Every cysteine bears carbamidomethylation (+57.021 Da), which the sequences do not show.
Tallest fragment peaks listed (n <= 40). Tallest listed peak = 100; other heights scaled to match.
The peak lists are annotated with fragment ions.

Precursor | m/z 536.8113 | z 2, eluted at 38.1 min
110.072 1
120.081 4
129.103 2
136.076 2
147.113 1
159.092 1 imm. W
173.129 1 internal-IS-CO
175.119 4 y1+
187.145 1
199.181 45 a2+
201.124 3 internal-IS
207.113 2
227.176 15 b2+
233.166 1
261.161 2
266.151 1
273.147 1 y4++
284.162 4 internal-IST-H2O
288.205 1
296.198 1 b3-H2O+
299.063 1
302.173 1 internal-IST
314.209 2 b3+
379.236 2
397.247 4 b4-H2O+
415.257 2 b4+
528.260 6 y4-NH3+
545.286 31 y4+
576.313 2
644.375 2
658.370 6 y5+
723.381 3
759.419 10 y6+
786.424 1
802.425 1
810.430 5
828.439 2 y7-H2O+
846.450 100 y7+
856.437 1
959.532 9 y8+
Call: IISTLPSWR 99%
Theoretical neutral mass: 1071.6077 Da
Precursor mass error: +0.3 ppm
Explained intensity: 87%
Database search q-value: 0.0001
From protein: Death-associated protein kinase 1 (DAPK1, P53355)
Neutral mass: 1071.608 Da
Order not fixed by the main ion series: P6-W8

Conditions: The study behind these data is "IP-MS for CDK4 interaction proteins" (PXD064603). The sample derives from Homo sapiens. Sample details: strain: HEK-293T; material: cells; genotype: Flag empty vector; treatment: anti-Flag immunoprecipitation; time: 48 h after transfection; extract: Flag M2-agarose pull-down, SDS-PAGE. Proteolysis was carried out with trypsin. Precursors were fragmented using HCD; instrument: Orbitrap Fusion Lumos.